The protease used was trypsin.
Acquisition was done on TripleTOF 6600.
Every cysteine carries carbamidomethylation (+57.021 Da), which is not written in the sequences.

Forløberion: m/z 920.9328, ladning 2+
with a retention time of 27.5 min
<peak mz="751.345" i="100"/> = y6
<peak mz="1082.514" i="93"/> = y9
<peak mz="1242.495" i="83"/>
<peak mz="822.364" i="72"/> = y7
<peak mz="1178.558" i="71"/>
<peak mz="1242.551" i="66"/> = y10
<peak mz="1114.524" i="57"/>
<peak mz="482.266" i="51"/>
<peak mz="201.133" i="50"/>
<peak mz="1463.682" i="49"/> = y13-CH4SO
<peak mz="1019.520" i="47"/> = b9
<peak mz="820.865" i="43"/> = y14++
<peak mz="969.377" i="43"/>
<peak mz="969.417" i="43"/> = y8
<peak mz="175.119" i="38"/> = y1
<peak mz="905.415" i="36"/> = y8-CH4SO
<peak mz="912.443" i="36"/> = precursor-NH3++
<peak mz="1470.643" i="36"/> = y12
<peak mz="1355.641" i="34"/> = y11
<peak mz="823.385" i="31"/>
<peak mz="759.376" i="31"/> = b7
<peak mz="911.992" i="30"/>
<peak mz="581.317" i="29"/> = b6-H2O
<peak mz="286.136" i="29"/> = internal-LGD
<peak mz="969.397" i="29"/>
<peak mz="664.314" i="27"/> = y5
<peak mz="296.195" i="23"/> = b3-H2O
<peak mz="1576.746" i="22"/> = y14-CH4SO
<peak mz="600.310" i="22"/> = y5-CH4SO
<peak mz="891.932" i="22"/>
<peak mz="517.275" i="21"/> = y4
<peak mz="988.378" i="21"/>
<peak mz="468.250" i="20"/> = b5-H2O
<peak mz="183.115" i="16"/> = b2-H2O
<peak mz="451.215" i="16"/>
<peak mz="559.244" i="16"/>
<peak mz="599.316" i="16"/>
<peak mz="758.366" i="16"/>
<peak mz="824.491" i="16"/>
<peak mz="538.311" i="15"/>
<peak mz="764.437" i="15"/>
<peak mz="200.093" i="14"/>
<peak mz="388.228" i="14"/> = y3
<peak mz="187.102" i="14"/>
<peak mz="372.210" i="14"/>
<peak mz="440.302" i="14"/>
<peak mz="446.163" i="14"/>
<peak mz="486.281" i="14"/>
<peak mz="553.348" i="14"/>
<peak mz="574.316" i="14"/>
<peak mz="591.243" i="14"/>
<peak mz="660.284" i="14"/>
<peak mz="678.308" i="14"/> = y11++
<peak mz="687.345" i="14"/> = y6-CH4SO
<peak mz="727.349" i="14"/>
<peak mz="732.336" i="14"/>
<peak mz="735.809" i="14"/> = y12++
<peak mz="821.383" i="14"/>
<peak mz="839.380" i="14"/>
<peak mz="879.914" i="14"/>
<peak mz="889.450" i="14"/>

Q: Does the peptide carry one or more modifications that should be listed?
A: Yes, report oxidation on M9 and oxidation on M12.

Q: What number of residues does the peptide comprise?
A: The peptide is 16 residues long.

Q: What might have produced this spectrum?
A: {"VTLGDLCLM(ox)ASM(ox)ENVR": "99%"}

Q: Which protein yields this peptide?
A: Glutathione S-transferase protein (X801_05819, A0A1S8WV38), residues 157 to 172; the same sequence is also encoded elsewhere (other genes: 1).